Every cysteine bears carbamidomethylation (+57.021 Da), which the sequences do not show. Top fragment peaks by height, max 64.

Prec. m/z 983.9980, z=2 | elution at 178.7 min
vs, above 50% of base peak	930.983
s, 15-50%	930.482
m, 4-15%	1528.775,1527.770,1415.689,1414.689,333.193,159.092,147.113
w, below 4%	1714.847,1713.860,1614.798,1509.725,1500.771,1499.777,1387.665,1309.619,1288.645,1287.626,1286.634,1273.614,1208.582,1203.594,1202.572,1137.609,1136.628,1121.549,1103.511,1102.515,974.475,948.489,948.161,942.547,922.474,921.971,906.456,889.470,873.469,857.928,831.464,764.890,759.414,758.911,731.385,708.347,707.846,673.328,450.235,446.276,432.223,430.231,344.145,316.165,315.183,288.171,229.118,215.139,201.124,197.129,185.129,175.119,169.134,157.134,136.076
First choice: VGPVNLNADEQVWLEQR
Confidence: highly likely
Mods: none | Chemical formula: C86H135N25O28 | Explained intensity: 10% | Cleavages seen: 9 of 16 | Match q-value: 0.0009 | Residues whose order the peaks leave open: V1-P3, D9-V12, W13-L14, E15-Q16
Fragment matches:
ion	m/z
imm(W)	159.092
y12	1500.771
y11	1387.665
y1	175.119
y5	731.385
y13	1614.798
y14	1713.860
y10	1273.614
y3	432.223
y9	1202.572
b5-NH3	450.235

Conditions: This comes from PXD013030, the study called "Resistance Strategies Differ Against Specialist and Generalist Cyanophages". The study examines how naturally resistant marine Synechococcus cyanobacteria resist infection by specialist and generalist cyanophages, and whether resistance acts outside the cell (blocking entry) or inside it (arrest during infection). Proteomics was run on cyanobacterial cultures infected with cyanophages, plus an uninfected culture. Experimental condition: organism: Synechococcus; treatment: cyanophage infection. The digesting enzyme was trypsin. Fragmentation: HCD; instrument: Q Exactive.